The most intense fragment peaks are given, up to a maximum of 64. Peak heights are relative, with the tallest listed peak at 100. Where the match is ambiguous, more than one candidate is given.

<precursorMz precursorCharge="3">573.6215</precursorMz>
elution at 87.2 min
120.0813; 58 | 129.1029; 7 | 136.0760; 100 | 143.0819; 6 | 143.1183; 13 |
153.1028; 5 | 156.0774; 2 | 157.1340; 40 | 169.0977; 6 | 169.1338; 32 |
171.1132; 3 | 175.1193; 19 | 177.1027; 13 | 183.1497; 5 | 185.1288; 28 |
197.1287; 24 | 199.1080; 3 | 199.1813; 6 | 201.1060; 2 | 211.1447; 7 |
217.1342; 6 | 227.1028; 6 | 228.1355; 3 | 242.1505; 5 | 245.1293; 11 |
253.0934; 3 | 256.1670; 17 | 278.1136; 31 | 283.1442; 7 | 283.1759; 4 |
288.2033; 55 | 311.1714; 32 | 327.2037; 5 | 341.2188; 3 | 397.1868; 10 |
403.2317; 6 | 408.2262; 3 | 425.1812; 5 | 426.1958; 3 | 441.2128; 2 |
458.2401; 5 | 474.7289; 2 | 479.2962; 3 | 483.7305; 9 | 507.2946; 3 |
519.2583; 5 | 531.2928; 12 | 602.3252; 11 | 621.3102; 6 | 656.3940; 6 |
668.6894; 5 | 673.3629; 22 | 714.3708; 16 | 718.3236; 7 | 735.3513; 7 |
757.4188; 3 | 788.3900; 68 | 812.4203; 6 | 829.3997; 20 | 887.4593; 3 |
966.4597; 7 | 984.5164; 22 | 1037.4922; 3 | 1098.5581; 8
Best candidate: GGYFPVNPVDAAQDIR
Confidence: secure
Error: +0.2 ppm | Cleavages seen: 12 of 15 | Organism: Paracoccus denitrificans
Identified fragments: imm F at 120.0813 | imm Y at 136.0760 | int AA at 143.0819 | int PV-CO at 169.1338 | y1 at 175.1193 | int PV at 197.1287 | int FP-CO at 217.1342 | int FP at 245.1293 | b3 at 278.1136 | y2 at 288.2033 | int PVN at 311.1714 | a4 at 397.1868 | y3 at 403.2317 | int PVNP at 408.2262 | b4 at 425.1812 | int NPVD at 426.1958 | int FPVN at 458.2401 | int PVNPV at 507.2946 | y4 at 531.2928 | y5 at 602.3252 | b6 at 621.3102 | y6 at 673.3629 | b7-NH3 at 718.3236 | b7 at 735.3513 | y7 at 788.3900 | y8 at 887.4593 | y9 at 984.5164 | y10 at 1098.5581

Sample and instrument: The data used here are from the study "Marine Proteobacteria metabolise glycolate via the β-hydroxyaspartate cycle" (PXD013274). The sample under study is from Paracoccus denitrificans PD1222. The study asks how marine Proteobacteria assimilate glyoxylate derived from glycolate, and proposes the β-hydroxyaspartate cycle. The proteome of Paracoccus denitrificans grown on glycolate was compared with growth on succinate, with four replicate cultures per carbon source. The sample: strain: PD1222; material: cells; time: mid-exponential phase; extract: SDS lysate, tryptic peptides (SP3). Proteins were digested with trypsin. The data come from Q Exactive.